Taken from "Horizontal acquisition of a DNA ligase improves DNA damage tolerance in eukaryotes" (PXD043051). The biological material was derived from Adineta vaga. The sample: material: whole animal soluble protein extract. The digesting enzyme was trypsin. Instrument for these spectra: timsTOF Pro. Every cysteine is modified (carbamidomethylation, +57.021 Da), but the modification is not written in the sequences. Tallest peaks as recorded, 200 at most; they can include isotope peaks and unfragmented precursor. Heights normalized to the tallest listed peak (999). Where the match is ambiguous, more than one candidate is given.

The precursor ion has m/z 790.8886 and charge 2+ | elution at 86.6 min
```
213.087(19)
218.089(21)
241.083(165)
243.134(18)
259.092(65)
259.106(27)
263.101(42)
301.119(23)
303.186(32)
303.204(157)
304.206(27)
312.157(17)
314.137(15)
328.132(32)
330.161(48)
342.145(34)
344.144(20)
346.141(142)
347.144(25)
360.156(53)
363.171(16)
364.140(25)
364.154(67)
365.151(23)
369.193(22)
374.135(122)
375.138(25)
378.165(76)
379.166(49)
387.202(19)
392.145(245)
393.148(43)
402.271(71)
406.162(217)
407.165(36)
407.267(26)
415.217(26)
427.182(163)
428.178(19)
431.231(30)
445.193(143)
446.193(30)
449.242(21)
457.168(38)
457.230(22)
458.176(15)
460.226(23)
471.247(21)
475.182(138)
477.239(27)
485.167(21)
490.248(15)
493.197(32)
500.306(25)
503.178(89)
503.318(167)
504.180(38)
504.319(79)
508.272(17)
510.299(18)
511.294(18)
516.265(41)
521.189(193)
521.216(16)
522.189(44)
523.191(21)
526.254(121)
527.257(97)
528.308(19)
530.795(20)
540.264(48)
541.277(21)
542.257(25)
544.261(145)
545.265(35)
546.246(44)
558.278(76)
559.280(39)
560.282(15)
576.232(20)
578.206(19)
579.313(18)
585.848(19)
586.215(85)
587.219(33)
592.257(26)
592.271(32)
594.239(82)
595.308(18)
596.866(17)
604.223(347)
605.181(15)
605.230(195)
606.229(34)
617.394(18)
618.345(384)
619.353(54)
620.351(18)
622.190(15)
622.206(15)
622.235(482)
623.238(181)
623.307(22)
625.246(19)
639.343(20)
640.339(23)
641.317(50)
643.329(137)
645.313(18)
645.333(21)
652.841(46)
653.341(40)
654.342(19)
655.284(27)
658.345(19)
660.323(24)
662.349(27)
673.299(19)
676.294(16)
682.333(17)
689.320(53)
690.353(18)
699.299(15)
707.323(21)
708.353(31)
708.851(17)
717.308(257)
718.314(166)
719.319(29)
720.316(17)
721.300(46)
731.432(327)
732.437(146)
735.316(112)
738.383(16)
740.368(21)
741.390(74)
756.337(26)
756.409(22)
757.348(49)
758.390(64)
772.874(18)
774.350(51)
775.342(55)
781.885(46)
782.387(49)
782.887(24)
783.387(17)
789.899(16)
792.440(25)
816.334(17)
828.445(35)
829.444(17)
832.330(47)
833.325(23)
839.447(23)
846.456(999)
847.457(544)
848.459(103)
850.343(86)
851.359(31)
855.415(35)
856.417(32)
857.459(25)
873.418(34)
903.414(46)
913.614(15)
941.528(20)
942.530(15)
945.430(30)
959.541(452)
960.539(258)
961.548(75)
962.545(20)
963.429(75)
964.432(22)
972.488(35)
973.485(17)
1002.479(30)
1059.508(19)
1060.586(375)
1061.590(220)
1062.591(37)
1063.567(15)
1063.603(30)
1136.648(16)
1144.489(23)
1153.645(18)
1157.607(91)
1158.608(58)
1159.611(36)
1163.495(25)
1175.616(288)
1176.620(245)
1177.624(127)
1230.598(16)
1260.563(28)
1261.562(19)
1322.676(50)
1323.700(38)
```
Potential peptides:
  [+42.0106]-SEFDTIDLDTVVGK (prob. 0.99)
Formula: C69H109N15O27
Calculated mass: 1579.7617 Da
Bond coverage: 10 of 13
Observed mass: 1579.763 Da
Assignments:
846.456 y8
847.457 y8 isotope
622.235 b5
959.541 y9
618.345 y6
1060.586 y10
604.223 b5-H2O
731.432 y7
1175.616 y11
960.539 y9 isotope
717.308 b6-H2O
392.145 internal EFD
1176.620 y11 isotope
1061.590 y10 isotope
406.162 b3
605.230 b5-H2O isotope
521.189 b4
623.238 b5 isotope
503.318 y5
718.314 b6-H2O isotope
241.083 b2-H2O
303.204 y3
732.437 y7 isotope
445.193 internal DTID
1177.624 y11 2nd isotope
374.135 internal EFD-H2O
735.316 b6
848.459 y8 2nd isotope
1157.607 y11-H2O
503.178 b4-H2O
850.343 b7
594.239 a5
504.319 y5 isotope
378.165 a3
963.429 b8
961.548 y9 2nd isotope
402.271 y4
259.092 b2
1158.608 y11-H2O isotope
619.353 y6 isotope
1322.676 y12
782.387 p-H2O++ isotope
832.330 b7-H2O
652.841 y12-H2O++
781.885 p-H2O++
522.189 b4 isotope
393.148 internal EFD isotope
263.101 internal FD
653.341 y12-H2O++ isotope
504.180 b4-H2O isotope
1062.591 y10 2nd isotope
407.165 b3 isotope
1159.611 y11-H2O 2nd isotope
828.445 y8-H2O
606.229 b5-H2O 2nd isotope
945.430 b8-H2O
446.193 internal DTID isotope
1063.603 y10 3rd isotope
719.319 b6-H2O 2nd isotope
1260.563 b11-H2O
304.206 y3 isotope
415.217 y8-NH3++
375.138 internal EFD-H2O isotope
782.887 p-H2O++ 2nd isotope
964.432 b8 isotope
457.230 internal IDLD
707.323 a6
523.191 b4 2nd isotope
344.144 internal DLD
941.528 y9-H2O
530.795 y10++
962.545 y9 3rd isotope
1261.562 b11-H2O isotope
620.351 y6 2nd isotope
829.444 y8-H2O isotope
720.316 b6-H2O 3rd isotope
783.387 p-H2O++ 3rd isotope
942.530 y9-H2O isotope